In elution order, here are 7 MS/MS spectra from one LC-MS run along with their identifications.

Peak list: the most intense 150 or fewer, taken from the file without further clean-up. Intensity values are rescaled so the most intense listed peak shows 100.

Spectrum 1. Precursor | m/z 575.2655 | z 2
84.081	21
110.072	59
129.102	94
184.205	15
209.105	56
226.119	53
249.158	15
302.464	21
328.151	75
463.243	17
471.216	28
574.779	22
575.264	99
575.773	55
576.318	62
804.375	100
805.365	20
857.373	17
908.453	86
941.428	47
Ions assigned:
463.243	y3
804.375	y6
941.428	y7
471.216	y7²⁺
209.105	b2
129.102	y1-H2O
328.151	b3-H2O
575.264	precursor²⁺
84.081	imm(K-NH3)
110.072	imm(H)
Sequence: HAHPEDC(cam)RK
Confidence: very likely, 90%

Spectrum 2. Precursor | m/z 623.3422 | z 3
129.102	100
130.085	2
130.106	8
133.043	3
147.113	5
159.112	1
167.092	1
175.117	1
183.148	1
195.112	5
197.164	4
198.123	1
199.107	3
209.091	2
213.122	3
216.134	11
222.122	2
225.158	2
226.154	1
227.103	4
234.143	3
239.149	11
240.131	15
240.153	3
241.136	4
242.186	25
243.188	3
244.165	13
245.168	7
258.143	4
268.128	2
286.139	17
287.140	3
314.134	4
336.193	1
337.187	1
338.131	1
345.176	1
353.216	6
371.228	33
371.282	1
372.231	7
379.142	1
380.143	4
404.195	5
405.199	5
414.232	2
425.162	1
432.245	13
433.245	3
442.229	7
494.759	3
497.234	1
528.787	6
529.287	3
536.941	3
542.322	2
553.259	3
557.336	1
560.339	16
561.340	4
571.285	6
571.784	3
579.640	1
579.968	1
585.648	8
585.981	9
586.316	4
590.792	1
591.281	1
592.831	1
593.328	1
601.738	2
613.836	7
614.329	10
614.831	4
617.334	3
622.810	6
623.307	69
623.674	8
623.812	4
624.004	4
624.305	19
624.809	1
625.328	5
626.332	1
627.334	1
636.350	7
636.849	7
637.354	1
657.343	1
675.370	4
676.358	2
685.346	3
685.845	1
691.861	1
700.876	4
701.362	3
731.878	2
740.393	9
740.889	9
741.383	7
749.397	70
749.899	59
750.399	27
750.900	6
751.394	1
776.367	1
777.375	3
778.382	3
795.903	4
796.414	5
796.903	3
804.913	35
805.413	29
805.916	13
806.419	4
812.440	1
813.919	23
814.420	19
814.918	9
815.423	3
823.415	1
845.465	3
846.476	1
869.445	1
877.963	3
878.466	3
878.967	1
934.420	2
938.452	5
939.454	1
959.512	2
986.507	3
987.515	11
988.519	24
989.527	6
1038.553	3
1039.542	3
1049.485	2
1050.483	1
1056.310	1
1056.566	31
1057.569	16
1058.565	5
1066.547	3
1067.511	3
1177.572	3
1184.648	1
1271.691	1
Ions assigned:
147.113	y1
234.143	y2
432.245	y4
560.339	y5
675.370	y6
845.465	y8
959.512	y9
1056.566	y10
528.787	y10²⁺
592.831	y11²⁺
1271.691	y12
636.350	y12²⁺
700.876	y13²⁺
749.397	y14²⁺
813.919	y15²⁺
877.963	y16²⁺
585.648	y16³⁺
242.186	b2
371.228	b3
129.102	y1-H2O
130.085	y1-NH3
216.134	y2-H2O
414.232	y4-H2O
1038.553	y10-H2O
1039.542	y10-NH3
691.861	y13-H2O²⁺
740.393	y14-H2O²⁺
804.913	y15-H2O²⁺
869.445	y16-NH3²⁺
225.158	b2-NH3
353.216	b3-H2O
617.334	precursor-H2O³⁺
199.107	int(PT)
209.091	int(EP-H2O)
226.154	int(KP)
227.103	int(EP)
240.131	int(KE-H2O)
258.143	int(KE)
286.139	int(GID)
314.134	int(PES)
345.176	int(ESK)
442.229	int(PESK)
497.234	int(PNGID)
625.328	int(PNGIDK)
130.106	y1-H2O+i
241.136	int(KE-H2O)+i
243.188	b2+i
287.140	int(GID)+i
372.231	b3+i
433.245	y4+i
529.287	y10²⁺+i
561.340	y5+i
585.981	y16³⁺+i
586.316	y16³⁺+2i
593.328	y11²⁺+i
626.332	int(PNGIDK)+i
636.849	y12²⁺+i
637.354	y12²⁺+2i
740.889	y14-H2O²⁺+i
749.899	y14²⁺+i
750.399	y14²⁺+2i
750.900	y14²⁺+3i
805.413	y15-H2O²⁺+i
805.916	y15-H2O²⁺+2i
806.419	y15-H2O²⁺+3i
814.420	y15²⁺+i
814.918	y15²⁺+2i
815.423	y15²⁺+3i
846.476	y8+i
878.466	y16²⁺+i
878.967	y16²⁺+2i
1057.569	y10+i
1058.565	y10+2i
Sequence: IKEPESKPNGIDKPTSK
Confidence: near certain, 99%

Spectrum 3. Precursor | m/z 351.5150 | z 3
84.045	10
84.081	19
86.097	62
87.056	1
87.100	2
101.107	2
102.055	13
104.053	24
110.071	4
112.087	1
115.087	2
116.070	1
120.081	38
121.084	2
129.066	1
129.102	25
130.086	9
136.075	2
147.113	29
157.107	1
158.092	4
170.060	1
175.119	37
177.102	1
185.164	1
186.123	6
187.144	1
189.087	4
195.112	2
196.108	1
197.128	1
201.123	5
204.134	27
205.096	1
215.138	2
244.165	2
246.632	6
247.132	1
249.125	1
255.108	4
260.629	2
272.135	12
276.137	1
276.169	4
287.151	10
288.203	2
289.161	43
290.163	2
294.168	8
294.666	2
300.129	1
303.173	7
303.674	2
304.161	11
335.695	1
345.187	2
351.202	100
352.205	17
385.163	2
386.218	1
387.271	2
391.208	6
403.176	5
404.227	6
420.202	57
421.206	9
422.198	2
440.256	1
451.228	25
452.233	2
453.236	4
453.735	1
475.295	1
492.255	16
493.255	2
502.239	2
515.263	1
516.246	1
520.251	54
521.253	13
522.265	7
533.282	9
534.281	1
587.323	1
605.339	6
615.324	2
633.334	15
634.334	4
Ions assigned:
175.119	y1
289.161	y2
420.202	y3
533.282	y4
453.236	y7²⁺
391.208	b3
196.108	b3²⁺
520.251	b4
260.629	b4²⁺
633.334	b5
157.107	y1-H2O
158.092	y1-NH3
272.135	y2-NH3
403.176	y3-NH3
287.151	b2-NH3
502.239	b4-H2O
615.324	b5-H2O
492.255	a4
605.339	a5
84.045	imm(E-H2O)
86.097	imm(L/I)
87.056	imm(N)
102.055	imm(E)
104.053	imm(M)
112.087	imm(R-NH3)
120.081	imm(F)
87.100	imm(L/I)+i
121.084	imm(F)+i
290.163	y2+i
421.206	y3+i
453.735	y7²⁺+i
493.255	a4+i
521.253	b4+i
534.281	y4+i
634.334	b5+i
Sequence: FRSELMNR
Confidence: near certain, 99%
Protein's organism: Nasonia vitripennis

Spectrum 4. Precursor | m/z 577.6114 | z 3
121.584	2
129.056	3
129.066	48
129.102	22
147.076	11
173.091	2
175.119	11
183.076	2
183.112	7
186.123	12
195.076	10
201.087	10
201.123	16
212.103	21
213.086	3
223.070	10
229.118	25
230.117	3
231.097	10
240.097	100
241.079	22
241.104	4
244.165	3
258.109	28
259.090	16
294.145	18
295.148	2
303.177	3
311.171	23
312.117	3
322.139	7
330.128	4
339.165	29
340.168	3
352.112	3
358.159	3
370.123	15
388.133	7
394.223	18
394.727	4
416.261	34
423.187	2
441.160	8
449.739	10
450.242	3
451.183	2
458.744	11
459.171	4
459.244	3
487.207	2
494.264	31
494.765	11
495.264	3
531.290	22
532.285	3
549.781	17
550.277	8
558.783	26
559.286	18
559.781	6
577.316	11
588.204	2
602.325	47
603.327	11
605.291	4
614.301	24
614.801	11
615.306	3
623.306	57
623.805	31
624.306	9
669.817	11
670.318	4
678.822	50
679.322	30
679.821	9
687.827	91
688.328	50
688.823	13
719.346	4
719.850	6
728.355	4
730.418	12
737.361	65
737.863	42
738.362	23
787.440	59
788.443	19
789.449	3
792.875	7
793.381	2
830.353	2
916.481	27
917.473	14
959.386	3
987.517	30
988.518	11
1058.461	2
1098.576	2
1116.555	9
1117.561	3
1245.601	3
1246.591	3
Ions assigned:
175.119	y1
303.177	y2
416.261	y3
531.290	y4
602.325	y5
730.418	y6
787.440	y7
394.223	y7²⁺
916.481	y8
458.744	y8²⁺
987.517	y9
494.264	y9²⁺
1116.555	y10
558.783	y10²⁺
1245.601	y11
623.306	y11²⁺
687.827	y12²⁺
737.361	y13²⁺
258.109	b2
449.739	y8-H2O²⁺
549.781	y10-H2O²⁺
614.301	y11-H2O²⁺
678.822	y12-H2O²⁺
728.355	y13-H2O²⁺
792.875	y14-NH3²⁺
240.097	b2-H2O
241.079	b2-NH3
339.165	b3-H2O
173.091	int(EA-CO)
183.076	int(EA-H2O)
186.123	int(GK)
201.087	int(EA)
201.123	int(VE-CO)
229.118	int(VE)
231.097	int(EE-CO)
259.090	int(EE)
312.117	int(EEA-H2O)
330.128	int(EEA)
358.159	int(VEE)
370.123	int(EEE-H2O)
388.133	int(EEE)
459.171	int(EEEA)
340.168	b3-H2O+i
394.727	y7²⁺+i
450.242	y8-H2O²⁺+i
459.244	y8²⁺+i
494.765	y9²⁺+i
495.264	y9²⁺+2i
550.277	y10-H2O²⁺+i
559.286	y10²⁺+i
603.327	y5+i
614.801	y11-H2O²⁺+i
615.306	y11-H2O²⁺+2i
623.805	y11²⁺+i
624.306	y11²⁺+2i
679.322	y12-H2O²⁺+i
679.821	y12-H2O²⁺+2i
688.328	y12²⁺+i
688.823	y12²⁺+2i
737.863	y13²⁺+i
738.362	y13²⁺+2i
788.443	y7+i
789.449	y7+2i
793.381	y14-NH3²⁺+i
988.518	y9+i
1117.561	y10+i
Sequence: EQVEEEAEGKADLQR
Confidence: near certain, 99%

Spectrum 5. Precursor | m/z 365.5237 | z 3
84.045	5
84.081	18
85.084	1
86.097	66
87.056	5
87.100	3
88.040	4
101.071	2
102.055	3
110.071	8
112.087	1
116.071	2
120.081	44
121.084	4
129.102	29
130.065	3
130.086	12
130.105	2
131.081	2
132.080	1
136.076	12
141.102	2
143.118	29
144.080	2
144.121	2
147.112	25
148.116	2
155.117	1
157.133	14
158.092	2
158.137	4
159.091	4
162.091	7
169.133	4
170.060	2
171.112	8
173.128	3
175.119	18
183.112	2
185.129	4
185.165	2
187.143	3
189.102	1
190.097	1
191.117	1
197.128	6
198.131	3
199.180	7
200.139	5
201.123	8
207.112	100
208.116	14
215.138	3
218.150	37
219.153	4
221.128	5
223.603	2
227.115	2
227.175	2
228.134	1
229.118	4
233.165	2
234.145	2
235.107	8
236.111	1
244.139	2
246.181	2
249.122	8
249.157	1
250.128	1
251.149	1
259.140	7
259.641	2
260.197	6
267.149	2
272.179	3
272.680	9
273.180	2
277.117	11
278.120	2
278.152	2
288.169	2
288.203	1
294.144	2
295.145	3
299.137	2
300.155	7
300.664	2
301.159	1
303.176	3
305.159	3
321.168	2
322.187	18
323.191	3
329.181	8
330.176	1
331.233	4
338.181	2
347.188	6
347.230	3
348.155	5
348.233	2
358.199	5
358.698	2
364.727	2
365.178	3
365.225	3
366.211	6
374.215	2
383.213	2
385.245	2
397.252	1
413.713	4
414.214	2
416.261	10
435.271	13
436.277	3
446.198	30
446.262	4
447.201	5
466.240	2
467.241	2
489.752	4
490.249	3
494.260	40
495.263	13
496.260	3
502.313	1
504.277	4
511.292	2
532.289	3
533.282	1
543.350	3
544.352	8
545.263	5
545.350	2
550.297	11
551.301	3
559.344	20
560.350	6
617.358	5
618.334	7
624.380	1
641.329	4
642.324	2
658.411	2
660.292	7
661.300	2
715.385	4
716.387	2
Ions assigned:
175.119	y1
322.187	y2
435.271	y3
550.297	y4
244.139	b2
446.198	b4
223.603	b4²⁺
545.263	b5
660.292	b6
158.092	y1-NH3
305.159	y2-NH3
532.289	y4-H2O
227.115	b2-NH3
303.176	a3
86.097	imm(L/I)
88.040	imm(D)
112.087	imm(R-NH3)
120.081	imm(F)
87.100	imm(L/I)+i
121.084	imm(F)+i
323.191	y2+i
436.277	y3+i
447.201	b4+i
551.301	y4+i
661.300	b6+i
Sequence: SRSDVDLFR
Confidence: near certain, 99%
Protein's organism: Nasonia vitripennis

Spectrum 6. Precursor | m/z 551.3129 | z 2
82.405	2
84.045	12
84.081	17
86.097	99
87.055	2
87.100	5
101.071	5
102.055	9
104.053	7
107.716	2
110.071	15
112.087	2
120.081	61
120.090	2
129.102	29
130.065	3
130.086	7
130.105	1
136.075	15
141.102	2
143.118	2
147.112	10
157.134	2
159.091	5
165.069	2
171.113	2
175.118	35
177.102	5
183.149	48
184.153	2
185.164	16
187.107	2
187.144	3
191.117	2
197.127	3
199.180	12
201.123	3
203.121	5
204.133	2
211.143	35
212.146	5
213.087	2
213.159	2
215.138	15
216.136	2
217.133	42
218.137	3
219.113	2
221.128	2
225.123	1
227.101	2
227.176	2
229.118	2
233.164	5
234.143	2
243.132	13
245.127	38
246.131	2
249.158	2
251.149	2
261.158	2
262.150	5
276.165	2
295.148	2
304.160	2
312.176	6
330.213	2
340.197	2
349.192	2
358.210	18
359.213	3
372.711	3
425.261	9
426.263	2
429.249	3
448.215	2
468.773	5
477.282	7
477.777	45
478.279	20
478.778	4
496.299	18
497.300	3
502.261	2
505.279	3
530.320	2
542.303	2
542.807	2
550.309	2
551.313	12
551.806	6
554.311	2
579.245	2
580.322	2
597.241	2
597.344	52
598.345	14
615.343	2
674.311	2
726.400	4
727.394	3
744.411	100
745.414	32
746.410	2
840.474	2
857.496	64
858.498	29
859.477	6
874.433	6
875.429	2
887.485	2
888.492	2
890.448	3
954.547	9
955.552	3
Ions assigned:
175.118	y1
312.176	y2
425.261	y3
496.299	y4
597.344	y5
744.411	y6
372.711	y6²⁺
857.496	y7
429.249	y7²⁺
954.547	y8
477.777	y8²⁺
245.127	b2
358.210	b3
505.279	b4
295.148	y2-NH3
580.322	y5-NH3
726.400	y6-H2O
840.474	y7-NH3
468.773	y8-H2O²⁺
340.197	b3-H2O
217.133	a2
330.213	a3
477.282	a4
542.303	precursor-H2O²⁺
551.313	precursor²⁺
183.149	int(PL-CO)
211.143	int(PL)
233.164	int(LF-CO)
251.149	int(IH)
261.158	int(LF)
86.097	imm(L/I)
110.071	imm(H)
112.087	imm(R-NH3)
120.081	imm(F)
87.100	imm(L/I)+i
184.153	int(PL-CO)+i
212.146	int(PL)+i
218.137	a2+i
246.131	b2+i
359.213	b3+i
426.263	y3+i
478.279	y8²⁺+i
478.778	y8²⁺+2i
497.300	y4+i
542.807	precursor-H2O²⁺+i
598.345	y5+i
745.414	y6+i
858.498	y7+i
955.552	y8+i
Sequence: FPLFTAIHR
Confidence: near certain, 99%
Protein's organism: Nasonia vitripennis

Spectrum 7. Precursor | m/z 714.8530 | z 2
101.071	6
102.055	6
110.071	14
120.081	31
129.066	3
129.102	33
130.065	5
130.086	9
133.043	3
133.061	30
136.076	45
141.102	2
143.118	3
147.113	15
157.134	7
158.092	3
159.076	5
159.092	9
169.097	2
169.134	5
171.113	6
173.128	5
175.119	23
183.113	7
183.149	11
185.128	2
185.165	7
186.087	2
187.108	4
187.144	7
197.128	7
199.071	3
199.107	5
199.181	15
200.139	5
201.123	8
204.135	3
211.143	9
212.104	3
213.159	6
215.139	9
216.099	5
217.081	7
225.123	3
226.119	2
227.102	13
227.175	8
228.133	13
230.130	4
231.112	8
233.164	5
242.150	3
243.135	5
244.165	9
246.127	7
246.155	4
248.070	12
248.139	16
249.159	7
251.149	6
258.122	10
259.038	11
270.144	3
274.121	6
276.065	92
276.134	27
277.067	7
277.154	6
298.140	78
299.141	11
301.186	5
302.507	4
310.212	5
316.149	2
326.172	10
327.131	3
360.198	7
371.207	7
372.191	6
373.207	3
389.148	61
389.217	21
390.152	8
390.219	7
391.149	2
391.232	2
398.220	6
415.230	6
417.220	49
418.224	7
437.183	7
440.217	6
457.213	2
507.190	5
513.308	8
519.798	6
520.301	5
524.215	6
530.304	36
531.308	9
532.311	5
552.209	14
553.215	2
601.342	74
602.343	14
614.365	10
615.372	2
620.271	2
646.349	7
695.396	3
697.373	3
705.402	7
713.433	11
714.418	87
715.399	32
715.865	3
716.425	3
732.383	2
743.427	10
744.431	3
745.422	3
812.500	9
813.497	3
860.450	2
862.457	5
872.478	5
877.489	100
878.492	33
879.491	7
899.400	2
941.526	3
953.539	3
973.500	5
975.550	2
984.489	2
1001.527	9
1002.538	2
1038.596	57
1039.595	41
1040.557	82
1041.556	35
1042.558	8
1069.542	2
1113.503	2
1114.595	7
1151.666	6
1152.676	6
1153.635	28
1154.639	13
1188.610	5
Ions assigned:
175.119	y1
246.155	y2
360.198	y3
417.220	y4
530.304	y5
601.342	y6
877.489	y8
1040.557	y9
1153.635	y10
276.065	b2
389.148	b3
552.209	b4
899.400	b7
158.092	y1-NH3
248.070	a2
524.215	a4
143.118	int(IG-CO)
157.134	int(LA-CO)
171.113	int(IG)
185.128	int(LA)
186.087	int(NA)
242.150	int(AIG)
246.127	int(C(cam)L-CO)
249.159	int(LY-CO)
274.121	int(C(cam)L)
277.154	int(LY)
299.141	int(YY-CO)
327.131	int(YY)
437.183	int(C(cam)LY)
440.217	int(LYY)
133.043	imm(C(cam))
136.076	imm(Y)
277.067	b2+i
390.152	b3+i
418.224	y4+i
531.308	y5+i
532.311	y5+2i
553.215	b4+i
602.343	y6+i
878.492	y8+i
879.491	y8+2i
1041.556	y9+i
1042.558	y9+2i
1154.639	y10+i
Sequence: DC(cam)LYYLAIGNAR
Confidence: near certain, 99%
Likely interfering peptide: QFLPEVVTPAIGR [z=2] - b2 276.134, b3 389.217, y6 614.365, y7 713.433, y8 812.500, y10 1038.596

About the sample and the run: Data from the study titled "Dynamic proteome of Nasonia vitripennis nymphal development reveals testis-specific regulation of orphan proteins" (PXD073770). The sample comes from Nasonia vitripennis. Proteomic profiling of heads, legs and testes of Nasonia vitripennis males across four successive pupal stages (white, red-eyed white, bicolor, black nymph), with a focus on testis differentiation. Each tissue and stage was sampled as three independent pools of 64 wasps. Protein cleavage by trypsin. The instrument used was Q Exactive HF.